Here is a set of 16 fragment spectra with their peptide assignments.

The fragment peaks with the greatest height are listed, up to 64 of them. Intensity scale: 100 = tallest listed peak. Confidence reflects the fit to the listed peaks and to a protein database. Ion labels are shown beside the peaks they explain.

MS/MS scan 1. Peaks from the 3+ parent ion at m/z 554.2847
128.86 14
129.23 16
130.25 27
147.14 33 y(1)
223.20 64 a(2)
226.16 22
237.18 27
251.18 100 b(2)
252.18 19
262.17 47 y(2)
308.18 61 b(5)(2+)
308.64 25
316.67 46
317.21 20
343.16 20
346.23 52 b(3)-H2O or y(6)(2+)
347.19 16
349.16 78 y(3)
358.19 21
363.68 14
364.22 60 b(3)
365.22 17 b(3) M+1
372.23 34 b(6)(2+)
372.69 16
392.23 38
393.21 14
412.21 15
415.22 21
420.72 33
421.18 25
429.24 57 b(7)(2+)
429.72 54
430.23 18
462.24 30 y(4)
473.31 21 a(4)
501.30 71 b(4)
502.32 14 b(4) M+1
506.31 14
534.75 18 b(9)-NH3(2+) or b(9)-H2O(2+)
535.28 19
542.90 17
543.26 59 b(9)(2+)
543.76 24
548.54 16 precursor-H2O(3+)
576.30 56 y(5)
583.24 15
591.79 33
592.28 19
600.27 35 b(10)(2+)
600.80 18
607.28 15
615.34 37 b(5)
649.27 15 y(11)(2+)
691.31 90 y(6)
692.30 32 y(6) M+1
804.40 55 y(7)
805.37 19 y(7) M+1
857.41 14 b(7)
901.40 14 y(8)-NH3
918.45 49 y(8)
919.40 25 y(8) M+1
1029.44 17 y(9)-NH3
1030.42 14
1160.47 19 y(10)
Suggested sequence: HLLHNQNLDNLSDK [almost certain]

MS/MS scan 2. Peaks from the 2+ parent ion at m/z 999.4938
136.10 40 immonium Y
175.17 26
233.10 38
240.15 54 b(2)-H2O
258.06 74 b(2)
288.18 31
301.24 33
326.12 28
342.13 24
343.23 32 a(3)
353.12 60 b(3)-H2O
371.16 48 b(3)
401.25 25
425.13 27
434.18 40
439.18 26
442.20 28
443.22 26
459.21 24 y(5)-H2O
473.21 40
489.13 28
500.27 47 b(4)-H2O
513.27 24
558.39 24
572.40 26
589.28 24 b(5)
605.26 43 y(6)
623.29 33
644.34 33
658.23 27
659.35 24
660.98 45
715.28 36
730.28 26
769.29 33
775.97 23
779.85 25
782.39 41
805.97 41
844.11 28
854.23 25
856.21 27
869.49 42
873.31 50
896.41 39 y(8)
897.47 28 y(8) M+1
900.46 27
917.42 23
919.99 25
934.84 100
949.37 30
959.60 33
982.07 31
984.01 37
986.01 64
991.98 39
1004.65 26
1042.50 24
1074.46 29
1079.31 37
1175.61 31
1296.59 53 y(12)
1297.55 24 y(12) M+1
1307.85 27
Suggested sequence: EQLFALGETLYQQGGSEK [highly likely]

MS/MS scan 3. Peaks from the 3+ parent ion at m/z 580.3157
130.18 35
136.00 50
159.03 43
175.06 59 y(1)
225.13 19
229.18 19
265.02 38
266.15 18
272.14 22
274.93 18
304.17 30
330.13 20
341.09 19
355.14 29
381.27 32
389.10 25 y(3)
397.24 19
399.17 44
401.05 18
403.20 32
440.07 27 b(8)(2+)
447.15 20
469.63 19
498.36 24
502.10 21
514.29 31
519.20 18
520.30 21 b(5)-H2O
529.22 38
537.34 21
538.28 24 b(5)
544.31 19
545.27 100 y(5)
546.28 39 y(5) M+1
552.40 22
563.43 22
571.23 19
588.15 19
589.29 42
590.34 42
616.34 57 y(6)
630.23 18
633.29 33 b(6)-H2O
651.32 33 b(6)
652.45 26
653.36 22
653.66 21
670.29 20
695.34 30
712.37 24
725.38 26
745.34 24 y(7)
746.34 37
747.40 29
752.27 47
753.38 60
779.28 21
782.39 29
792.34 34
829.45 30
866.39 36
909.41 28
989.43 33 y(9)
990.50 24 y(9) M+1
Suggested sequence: HTLSVLVEDEAGVLTR [almost certain]

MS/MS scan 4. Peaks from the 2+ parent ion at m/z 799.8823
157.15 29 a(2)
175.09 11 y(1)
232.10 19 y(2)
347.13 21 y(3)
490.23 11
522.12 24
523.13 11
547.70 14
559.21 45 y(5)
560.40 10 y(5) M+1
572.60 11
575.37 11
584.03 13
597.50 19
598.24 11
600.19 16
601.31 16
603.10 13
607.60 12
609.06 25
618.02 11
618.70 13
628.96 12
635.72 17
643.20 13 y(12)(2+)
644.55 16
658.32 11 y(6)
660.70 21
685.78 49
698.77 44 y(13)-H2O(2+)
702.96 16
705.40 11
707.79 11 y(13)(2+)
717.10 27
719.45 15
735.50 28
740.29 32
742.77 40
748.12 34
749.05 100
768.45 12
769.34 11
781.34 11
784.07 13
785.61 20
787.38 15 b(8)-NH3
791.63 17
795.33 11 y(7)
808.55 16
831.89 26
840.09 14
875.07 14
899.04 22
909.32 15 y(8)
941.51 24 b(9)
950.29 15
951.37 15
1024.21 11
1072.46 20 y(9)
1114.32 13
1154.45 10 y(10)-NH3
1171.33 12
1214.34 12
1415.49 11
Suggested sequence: AIEGGVYNHVPDDGR [almost certain]

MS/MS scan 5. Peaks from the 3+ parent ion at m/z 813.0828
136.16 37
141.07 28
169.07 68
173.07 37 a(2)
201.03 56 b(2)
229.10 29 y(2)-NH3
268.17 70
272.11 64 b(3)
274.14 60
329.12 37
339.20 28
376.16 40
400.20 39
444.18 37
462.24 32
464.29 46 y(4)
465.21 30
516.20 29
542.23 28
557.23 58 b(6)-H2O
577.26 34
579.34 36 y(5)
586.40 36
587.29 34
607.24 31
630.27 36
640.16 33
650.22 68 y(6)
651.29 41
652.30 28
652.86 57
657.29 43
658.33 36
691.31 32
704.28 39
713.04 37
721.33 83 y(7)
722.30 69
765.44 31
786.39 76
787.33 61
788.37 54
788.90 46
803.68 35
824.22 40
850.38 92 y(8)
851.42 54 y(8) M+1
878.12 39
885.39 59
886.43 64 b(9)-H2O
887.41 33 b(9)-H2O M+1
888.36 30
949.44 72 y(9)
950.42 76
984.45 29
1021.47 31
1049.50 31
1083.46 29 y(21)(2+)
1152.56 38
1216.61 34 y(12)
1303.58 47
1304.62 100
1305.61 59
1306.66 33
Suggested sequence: SIAVGM(ox)VETLGFPAVVEAADAM(ox)VK [highly likely]

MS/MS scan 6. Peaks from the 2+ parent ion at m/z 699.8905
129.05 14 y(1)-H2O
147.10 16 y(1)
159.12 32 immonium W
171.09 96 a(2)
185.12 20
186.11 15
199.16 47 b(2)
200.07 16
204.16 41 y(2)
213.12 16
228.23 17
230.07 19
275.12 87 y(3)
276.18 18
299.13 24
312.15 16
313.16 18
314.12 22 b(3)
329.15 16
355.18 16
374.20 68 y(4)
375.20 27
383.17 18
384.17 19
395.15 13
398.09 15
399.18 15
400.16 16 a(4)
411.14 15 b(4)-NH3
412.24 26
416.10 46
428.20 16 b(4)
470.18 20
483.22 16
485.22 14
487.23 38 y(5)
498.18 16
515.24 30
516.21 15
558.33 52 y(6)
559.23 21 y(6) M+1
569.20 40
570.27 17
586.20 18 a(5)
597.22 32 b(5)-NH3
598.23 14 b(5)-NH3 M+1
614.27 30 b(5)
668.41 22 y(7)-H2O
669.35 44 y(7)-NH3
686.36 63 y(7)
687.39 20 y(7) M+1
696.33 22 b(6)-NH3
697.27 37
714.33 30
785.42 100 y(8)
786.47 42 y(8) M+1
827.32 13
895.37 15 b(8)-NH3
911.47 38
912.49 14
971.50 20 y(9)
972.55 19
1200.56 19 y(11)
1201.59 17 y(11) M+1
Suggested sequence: VVDNWVQAIVAGK [almost certain]

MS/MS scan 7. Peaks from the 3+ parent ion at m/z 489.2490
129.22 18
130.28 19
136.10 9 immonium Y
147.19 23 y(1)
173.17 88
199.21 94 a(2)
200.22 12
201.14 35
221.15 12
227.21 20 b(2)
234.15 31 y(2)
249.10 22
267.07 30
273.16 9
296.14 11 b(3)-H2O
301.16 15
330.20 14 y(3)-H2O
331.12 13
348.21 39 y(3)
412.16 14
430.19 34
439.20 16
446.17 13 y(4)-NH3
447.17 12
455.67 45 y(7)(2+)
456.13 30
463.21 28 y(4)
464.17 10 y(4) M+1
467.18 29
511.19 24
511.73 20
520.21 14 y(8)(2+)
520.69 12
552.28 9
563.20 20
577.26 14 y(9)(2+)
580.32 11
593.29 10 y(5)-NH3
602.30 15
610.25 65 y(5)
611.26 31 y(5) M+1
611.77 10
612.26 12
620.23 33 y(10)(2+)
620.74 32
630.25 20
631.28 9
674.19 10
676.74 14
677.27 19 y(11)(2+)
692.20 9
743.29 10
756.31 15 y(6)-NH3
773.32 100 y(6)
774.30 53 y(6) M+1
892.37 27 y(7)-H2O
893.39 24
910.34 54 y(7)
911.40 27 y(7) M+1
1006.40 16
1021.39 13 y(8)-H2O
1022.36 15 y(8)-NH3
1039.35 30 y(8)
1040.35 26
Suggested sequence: ILSIEHYFDNSK [almost certain]

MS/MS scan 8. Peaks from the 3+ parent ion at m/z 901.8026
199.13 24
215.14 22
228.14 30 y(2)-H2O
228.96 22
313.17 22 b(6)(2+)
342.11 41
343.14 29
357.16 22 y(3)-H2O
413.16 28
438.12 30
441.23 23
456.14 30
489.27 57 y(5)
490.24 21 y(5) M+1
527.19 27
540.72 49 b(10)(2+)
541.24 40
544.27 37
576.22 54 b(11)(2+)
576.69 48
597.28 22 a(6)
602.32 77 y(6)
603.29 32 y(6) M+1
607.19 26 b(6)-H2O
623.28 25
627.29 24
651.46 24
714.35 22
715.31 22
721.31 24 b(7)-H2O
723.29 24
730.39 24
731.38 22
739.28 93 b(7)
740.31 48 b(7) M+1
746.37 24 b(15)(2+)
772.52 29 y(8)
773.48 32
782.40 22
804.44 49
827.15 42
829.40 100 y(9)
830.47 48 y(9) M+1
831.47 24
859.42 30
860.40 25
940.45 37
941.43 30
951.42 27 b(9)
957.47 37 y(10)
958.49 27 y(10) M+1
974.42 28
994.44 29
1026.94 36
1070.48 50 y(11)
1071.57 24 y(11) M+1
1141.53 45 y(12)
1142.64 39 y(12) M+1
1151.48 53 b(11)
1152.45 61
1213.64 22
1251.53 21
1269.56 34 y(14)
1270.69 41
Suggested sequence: VHDSSVNPDEAVALGAAIQGGILGGEVK [almost certain]

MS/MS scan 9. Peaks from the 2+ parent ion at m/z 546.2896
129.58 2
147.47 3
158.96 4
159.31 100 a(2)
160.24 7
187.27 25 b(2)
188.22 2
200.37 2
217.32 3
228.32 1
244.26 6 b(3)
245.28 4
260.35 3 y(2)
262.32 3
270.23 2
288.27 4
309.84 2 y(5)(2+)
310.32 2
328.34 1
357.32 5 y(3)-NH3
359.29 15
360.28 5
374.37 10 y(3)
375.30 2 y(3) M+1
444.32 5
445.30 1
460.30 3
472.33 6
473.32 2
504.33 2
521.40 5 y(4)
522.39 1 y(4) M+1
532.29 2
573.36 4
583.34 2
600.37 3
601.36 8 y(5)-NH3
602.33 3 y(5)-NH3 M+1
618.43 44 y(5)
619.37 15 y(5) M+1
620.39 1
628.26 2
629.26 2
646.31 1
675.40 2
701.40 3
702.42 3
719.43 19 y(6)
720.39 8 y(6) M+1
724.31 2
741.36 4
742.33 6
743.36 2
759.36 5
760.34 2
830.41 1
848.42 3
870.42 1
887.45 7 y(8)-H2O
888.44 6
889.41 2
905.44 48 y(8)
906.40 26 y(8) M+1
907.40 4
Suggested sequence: SVGETPFNLK [almost certain]

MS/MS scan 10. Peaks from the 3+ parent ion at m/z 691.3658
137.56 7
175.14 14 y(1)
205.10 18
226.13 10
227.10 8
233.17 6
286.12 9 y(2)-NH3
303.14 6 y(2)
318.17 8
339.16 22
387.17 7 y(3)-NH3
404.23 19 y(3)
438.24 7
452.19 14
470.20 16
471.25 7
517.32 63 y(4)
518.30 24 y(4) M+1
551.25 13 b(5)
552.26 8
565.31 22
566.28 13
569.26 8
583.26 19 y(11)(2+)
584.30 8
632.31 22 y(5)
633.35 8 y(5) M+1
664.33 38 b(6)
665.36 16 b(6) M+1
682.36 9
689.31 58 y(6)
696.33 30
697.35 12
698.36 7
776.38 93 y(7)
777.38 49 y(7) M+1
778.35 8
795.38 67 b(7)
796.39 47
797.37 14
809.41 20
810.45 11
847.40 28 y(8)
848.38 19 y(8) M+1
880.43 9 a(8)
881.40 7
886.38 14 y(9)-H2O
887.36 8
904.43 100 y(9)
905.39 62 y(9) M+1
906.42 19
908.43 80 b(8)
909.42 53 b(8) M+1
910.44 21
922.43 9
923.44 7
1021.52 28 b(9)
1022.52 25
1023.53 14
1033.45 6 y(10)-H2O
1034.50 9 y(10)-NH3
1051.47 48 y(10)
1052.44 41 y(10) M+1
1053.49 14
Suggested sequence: VPEPQIMIIFGASGDLTQR [almost certain]

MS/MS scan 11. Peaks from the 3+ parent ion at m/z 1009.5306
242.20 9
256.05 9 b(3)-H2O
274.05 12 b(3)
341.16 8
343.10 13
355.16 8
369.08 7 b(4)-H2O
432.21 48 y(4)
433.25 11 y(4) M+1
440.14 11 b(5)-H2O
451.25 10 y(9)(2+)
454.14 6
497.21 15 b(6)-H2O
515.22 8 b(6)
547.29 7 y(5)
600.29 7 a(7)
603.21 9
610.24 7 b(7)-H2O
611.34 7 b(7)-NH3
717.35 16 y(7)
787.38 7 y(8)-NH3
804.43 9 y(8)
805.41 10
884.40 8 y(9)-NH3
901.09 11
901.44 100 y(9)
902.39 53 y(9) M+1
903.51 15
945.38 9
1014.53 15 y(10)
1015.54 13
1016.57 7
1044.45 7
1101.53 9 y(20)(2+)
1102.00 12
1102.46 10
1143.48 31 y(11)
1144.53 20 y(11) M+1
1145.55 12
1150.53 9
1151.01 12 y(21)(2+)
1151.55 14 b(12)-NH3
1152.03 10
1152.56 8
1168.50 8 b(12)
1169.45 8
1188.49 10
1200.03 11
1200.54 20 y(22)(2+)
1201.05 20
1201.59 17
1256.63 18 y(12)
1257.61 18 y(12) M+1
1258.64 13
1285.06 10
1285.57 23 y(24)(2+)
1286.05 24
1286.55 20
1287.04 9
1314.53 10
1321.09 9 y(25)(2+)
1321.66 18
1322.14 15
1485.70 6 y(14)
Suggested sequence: EGSLAGIVVGREPYLNDLELPSGLDSGLR [almost certain]

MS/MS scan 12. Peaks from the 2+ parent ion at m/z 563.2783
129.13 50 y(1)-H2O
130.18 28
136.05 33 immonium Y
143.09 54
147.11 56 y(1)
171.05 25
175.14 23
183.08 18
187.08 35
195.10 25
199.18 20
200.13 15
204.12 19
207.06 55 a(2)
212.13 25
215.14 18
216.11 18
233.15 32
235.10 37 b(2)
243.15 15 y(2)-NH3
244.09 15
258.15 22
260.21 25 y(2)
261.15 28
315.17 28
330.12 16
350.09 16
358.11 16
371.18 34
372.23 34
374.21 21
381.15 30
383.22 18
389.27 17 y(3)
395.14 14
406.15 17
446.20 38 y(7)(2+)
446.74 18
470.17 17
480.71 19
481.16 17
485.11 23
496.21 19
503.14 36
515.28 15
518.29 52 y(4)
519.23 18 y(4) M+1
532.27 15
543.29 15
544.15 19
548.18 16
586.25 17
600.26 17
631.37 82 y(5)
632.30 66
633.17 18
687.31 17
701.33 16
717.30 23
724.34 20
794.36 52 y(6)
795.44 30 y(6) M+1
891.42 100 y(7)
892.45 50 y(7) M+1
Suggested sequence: M(ox)SPYLEELK [almost certain]

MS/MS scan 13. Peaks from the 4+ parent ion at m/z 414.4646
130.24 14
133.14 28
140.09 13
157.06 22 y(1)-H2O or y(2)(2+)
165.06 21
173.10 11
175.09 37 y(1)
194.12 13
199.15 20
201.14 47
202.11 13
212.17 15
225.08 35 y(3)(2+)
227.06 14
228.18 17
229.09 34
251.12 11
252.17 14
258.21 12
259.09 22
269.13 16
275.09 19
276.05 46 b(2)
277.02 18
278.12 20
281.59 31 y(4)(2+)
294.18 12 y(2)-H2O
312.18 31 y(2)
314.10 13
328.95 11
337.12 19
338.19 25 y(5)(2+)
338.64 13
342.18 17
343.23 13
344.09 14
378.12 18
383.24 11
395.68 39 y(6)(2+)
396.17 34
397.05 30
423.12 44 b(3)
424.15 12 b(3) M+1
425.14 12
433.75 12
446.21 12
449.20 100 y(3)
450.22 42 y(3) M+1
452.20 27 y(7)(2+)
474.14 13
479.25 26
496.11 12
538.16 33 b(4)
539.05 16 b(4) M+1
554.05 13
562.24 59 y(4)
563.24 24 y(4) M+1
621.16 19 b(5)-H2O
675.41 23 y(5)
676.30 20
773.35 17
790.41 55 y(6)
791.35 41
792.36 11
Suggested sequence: M(ox)QFDTLIDLLHHR [almost certain]

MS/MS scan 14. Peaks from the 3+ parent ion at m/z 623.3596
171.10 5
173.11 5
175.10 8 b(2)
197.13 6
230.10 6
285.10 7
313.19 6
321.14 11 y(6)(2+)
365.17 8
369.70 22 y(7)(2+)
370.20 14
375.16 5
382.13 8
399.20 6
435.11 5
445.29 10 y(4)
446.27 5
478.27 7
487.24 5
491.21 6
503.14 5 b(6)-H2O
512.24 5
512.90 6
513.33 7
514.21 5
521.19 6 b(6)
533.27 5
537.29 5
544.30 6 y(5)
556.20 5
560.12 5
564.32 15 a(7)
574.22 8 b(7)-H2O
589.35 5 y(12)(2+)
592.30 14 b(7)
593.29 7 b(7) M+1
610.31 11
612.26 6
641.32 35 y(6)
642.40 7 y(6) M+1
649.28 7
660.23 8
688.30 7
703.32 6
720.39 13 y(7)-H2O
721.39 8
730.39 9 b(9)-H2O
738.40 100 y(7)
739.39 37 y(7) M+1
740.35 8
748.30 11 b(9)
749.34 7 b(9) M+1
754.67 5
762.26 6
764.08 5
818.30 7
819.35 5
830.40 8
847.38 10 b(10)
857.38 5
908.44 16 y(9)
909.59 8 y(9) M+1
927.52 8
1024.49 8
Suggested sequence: SSGFAAAVGVLGLPPVANLK [almost certain]

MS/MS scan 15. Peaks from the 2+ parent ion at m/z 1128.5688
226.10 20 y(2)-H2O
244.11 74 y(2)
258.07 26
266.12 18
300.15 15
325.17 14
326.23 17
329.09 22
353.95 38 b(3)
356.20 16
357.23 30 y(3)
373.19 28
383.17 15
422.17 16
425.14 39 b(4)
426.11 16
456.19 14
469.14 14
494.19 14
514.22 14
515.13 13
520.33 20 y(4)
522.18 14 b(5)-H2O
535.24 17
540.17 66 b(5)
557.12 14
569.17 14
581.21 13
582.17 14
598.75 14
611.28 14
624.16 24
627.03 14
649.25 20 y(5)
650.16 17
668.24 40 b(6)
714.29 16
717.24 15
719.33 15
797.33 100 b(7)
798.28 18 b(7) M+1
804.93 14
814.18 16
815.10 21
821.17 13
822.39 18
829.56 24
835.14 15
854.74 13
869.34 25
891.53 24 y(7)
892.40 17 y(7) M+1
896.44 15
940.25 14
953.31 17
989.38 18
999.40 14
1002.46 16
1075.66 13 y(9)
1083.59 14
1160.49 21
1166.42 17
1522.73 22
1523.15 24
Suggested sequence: (pyro)-QELADQEAAELAIIEEYLPK [almost certain]

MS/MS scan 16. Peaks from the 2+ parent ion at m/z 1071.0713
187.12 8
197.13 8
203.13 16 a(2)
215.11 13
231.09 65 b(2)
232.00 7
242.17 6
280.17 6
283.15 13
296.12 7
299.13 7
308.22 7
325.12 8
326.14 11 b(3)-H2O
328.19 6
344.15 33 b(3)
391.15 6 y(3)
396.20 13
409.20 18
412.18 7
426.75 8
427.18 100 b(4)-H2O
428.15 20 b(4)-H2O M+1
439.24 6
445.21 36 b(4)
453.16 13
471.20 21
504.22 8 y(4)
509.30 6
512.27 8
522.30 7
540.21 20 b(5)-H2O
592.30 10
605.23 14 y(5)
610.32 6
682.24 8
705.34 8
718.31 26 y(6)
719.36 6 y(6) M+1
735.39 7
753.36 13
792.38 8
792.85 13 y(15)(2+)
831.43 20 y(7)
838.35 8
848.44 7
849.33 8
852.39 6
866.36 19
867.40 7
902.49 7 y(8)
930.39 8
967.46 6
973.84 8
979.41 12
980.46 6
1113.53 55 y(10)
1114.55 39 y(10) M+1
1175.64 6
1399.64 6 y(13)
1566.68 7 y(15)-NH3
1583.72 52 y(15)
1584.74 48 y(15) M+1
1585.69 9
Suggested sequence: TELTIPSGTQPNAILTLEDK [almost certain]

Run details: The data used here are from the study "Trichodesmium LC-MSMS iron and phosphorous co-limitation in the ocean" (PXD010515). Biological source: Trichodesmium erythraeum IMS101. The sample: strain: IMS101. Protease: trypsin. MS used: Orbitrap Fusion. MS2 resolution: low (0.5 m/z tolerance).